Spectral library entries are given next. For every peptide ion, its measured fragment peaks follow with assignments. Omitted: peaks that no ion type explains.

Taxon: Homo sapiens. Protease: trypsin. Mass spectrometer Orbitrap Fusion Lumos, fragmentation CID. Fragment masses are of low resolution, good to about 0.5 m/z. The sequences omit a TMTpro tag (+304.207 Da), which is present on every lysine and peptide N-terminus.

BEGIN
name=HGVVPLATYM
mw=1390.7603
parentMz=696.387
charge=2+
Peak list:
313.02[7] (y2)
442.11[8] (b1)
485.06[6] (y4)
489.60[38] (b7++)
499.16[5] (b2)
540.18[43] (b8++)
570.24[7] (a3)
598.24[88] (y5 or b3)
612.73[100] (b9-H2O++)
621.77[21] (b9++)
669.32[18] (a4)
677.16[7] (y6-H2O)
687.23[30] (precursor-H2O++)
794.13[11] (y7)
907.37[11] (b6)
978.48[21] (b7)
1061.53[4] (b8-H2O)
1079.46[6] (b8)
END
Estimated confidence: 0.99

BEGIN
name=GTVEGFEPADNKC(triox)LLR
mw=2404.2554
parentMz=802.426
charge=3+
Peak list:
288.12[49] (y2)
401.23[11] (y3)
552.12[10] (y4)
607.39[24] (y7++)
691.14[100] (y9++ or b4)
756.12[20] (y10++)
895.44[17] (b6)
896.48[12] (b6 isotope)
922.73[10] (y13++)
927.89[54] (b12++)
1003.24[44] (b13++)
1024.39[83] (b7)
1025.39[52] (b7 isotope)
1116.35[48] (b15++)
1192.56[8] (b9)
END
Estimated confidence: 0.90